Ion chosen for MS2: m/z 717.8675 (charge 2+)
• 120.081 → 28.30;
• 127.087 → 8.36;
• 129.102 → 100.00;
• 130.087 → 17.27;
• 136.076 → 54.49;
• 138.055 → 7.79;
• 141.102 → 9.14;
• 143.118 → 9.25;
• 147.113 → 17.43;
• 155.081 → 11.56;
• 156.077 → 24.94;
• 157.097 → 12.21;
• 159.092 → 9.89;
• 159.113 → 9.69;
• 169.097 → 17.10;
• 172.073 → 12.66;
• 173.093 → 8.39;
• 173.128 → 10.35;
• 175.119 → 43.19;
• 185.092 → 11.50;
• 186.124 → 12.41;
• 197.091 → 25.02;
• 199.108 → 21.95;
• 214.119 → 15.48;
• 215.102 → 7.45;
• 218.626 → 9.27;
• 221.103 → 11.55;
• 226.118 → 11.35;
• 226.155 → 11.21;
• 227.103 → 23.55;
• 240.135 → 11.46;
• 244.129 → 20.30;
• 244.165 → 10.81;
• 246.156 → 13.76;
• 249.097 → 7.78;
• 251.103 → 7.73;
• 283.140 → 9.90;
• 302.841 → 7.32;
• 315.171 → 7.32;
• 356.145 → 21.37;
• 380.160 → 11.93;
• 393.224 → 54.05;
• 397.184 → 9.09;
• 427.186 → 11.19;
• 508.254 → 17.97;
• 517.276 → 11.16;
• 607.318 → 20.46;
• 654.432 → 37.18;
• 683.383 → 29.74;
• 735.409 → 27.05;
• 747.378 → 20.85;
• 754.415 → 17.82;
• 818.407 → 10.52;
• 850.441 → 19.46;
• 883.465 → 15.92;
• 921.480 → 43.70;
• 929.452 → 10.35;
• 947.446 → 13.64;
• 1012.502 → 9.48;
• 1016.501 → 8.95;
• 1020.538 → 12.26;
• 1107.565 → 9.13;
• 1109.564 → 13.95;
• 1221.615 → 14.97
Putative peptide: VNGGSVADKVDFAR
Conf.: confident
PTMs: none; Elemental formula: C61H99N19O21; Theoretical neutral mass: 1433.7263 Da; Share of listed intensity explained: 35%; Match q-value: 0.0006; Termini: one end was not made by the enzyme
Marked peaks:
m/z 393.224: y3+
m/z 921.480: y8+
m/z 175.119: y1+
m/z 120.081: F immonium
m/z 735.409: y6+
m/z 197.091: b2-NH3+
m/z 607.318: y5+
m/z 244.129: int(GSV)
m/z 850.441: y7+
m/z 508.254: y4+
m/z 214.119: b2+
m/z 1221.615: y12+
m/z 246.156: y2+
m/z 186.124: a2+
m/z 1020.538: y9+
m/z 226.118: int(GSV-H2O)
m/z 1107.565: y10+
m/z 397.184: b5-H2O+

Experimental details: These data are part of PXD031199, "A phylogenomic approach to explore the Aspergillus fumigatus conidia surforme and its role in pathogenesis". Recorded for this sample: material: conidial surface peptides (trypsin shaving); medium: potato dextrose agar. Protease for the digest: trypsin. Acquisition instrument: Q Exactive HF.